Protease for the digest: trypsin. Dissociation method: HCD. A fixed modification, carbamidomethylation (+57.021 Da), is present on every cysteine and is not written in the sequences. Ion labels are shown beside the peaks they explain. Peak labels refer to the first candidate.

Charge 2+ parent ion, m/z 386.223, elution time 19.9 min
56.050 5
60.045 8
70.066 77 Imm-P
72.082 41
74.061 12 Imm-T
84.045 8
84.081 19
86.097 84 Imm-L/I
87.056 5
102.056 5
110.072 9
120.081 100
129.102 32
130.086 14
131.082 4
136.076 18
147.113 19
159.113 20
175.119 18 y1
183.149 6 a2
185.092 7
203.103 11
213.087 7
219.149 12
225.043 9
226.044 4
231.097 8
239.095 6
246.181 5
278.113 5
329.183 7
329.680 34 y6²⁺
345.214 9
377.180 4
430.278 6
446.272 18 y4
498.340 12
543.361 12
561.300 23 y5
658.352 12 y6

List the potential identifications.
LPDGITR 90%; else LPDGLTR 5%